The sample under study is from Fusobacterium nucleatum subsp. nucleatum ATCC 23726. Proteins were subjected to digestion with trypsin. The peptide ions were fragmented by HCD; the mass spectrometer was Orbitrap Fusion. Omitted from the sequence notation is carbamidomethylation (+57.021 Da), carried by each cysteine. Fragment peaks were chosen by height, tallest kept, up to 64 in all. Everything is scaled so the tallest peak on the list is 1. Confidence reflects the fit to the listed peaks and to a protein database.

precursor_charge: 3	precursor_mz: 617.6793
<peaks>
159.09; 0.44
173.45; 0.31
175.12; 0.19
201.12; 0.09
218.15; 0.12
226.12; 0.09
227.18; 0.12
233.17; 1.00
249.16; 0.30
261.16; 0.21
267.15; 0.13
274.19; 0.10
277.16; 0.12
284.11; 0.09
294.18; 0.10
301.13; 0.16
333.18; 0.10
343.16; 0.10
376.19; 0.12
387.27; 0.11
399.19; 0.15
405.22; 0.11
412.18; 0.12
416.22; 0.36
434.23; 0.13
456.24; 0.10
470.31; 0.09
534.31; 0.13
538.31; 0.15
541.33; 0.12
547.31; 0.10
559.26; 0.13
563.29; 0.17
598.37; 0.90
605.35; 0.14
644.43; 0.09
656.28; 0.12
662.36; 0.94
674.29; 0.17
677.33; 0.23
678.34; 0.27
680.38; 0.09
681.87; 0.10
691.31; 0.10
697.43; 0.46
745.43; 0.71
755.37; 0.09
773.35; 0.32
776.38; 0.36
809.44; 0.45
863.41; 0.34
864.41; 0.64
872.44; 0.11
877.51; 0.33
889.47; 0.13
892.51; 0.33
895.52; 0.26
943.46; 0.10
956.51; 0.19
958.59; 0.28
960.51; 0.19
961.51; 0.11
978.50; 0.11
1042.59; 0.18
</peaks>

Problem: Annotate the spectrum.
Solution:
175.12: y(1) +R
274.19: y(2) +V
387.27: y(3) +L
534.31: y(4) +M(+15.99)
605.35: y(5) +A
662.36: y(6) +G
809.44: y(7) +F
405.22: y(7)++
956.51: y(8) +F
697.43: b(6)
895.52: b(8) +PT
1042.59: b(9) +F
470.31: y(4)-CH4SO
598.37: y(6)-CH4SO
745.43: y(7)-CH4SO
892.51: y(8)-CH4SO
877.51: b(8)-H2O
343.16: internal-LND
456.24: internal-LLND

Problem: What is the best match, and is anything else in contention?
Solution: KILLNDPTFFGAM(+15.99)LVR (confidence 0.99)

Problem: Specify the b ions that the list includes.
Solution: b6, b8 and b9.

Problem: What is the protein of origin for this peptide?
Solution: Phosphate acetyltransferase (pta, D5RD20), residues 100 to 115.